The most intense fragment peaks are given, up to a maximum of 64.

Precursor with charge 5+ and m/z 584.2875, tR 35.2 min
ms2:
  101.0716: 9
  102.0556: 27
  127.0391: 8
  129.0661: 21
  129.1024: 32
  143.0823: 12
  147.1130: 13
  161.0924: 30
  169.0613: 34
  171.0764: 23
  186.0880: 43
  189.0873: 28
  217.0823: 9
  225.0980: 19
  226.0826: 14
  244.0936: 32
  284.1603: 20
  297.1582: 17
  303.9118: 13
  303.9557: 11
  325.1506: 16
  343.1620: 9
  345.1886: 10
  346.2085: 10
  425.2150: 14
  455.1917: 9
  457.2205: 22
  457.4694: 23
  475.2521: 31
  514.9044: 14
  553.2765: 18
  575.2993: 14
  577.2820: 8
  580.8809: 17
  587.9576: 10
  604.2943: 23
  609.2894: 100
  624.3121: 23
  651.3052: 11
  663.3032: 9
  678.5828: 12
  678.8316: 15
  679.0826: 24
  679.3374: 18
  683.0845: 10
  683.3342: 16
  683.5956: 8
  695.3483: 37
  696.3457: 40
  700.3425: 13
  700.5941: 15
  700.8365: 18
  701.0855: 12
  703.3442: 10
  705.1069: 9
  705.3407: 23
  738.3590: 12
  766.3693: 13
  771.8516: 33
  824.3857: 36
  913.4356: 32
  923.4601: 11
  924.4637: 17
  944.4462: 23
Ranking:
1. TSLARPVAEKEEGEKESEAGNTEEAQK, 0.90
Mods: none; Mass error: +2.1 ppm; Bonds covered: 7 of 26; From protein: Protein FAM114A2 (Fam114a2, Q8VE88); Protein's organism: Mus musculus; Neutral mass: 2916.401 Da
What each peak is:
101.0716  imm. Q
102.0556  imm. E
129.1024  y1-H2O
147.1130  y1
161.0924  a2
171.0764  b2-H2O
189.0873  b2
284.1603  b3-H2O
346.2085  y3
475.2521  y4
580.8809  precursor-NH3^5
604.2943  y5
700.3425  b20^3
705.3407  y6
738.3590  b21^3

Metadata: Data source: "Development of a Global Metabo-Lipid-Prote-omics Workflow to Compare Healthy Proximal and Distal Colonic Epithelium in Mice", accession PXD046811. The sample was taken from Mus musculus. Protein digestion was performed with trypsin. The mass spectrometer used was Q Exactive HF-X, with HCD as the fragmentation method.